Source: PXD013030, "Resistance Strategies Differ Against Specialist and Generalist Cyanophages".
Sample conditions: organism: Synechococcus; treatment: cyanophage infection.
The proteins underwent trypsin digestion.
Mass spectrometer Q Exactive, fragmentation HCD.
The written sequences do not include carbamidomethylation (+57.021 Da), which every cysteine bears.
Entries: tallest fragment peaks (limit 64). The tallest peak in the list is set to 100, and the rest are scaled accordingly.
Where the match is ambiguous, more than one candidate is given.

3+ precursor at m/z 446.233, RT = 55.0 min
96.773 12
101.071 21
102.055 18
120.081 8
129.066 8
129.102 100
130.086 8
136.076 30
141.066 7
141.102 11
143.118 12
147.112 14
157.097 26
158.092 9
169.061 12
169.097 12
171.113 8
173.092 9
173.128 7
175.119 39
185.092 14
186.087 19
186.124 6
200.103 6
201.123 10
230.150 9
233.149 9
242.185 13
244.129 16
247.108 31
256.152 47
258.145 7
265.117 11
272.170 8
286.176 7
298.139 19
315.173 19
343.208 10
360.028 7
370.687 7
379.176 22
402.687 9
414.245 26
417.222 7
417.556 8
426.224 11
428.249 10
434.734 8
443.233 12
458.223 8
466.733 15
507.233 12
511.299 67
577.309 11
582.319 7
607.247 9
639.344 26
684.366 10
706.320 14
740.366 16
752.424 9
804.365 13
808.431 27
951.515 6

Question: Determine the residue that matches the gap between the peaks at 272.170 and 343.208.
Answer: Delta = 71.038; match: alanine (A) (residue mass 71.037).

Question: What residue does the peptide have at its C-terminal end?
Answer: R (arginine).

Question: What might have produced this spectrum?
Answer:
  SPDTKPAEPAAPR (99%)

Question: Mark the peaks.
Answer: 175.12 is y1 +R, 272.17 is y2 +P, 343.21 is y3 +A, 414.25 is y4 +A, 511.30 is y5 +P, 256.15 is y5++, 808.43 is y8 +PAE, 417.22 is y12+++, 185.09 is b2 +SP, 158.09 is y1-NH3, 157.10 is a2, 298.14 is internal PAE, 102.06 is immonium E, 417.56 is y12+++ isotope